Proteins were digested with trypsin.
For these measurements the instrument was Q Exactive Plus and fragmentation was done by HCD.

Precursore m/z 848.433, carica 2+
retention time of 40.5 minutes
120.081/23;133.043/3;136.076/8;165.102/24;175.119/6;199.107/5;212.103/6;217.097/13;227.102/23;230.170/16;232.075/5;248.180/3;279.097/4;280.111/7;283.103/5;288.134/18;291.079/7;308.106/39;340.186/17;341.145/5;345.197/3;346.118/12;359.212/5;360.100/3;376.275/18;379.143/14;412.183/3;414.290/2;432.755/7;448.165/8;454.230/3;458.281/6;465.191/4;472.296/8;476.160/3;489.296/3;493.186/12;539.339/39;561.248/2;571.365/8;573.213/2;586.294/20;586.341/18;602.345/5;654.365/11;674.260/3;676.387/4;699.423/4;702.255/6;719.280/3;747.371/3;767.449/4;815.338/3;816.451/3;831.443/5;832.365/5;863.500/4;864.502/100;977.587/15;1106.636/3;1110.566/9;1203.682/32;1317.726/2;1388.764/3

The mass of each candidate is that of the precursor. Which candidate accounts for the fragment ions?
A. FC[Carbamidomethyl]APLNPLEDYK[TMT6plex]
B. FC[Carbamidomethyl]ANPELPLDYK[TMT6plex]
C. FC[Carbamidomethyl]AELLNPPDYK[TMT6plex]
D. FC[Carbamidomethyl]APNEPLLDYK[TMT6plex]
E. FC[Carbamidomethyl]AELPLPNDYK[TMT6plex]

B, peptide FC[Carbamidomethyl]ANPELPLDYK[TMT6plex]. For the b and y ions, the match counts are 7 for A, 17 for B, 7 for C, 12 for D and 7 for E.

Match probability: 99%
Annotation: {"y(5)": 864.502, "y(2)": 539.339, "b(2)": 308.106, "y(8)": 1203.682, "int(PE)": 227.102, "immonium F": 120.081, "y(1)": 376.275, "int(PEL)": 340.186, "whole tag": 230.170, "y(6)": 977.587, "b(3)": 379.143, "b(4)": 493.186, "int(C[Carbamidomethyl]AN)": 346.118, "y(3)": 654.365, "immonium Y": 136.076, "a(2)": 280.111, "int(NP)": 212.103, "b(6)-NH3": 702.255, "int(NPE)": 341.145, "int(PE-CO)": 199.107, "b(7)": 832.365, "y(8)++": 602.345, "int(C[Carbamidomethyl]A)": 232.075, "y(4)": 767.449, "a(4)": 465.191, "int(DY)": 279.097, "b(4)-NH3": 476.160, "immonium C(cam)": 133.043, "b(7)-NH3": 815.338, "y(7)": 1106.636, "y(6)++": 489.296, "b(6)": 719.280, "y(10)": 1388.764, "int(NPEL)": 454.230, "int(ANPE)": 412.183, "y(9)": 1317.726, "b(5)-NH3": 573.213}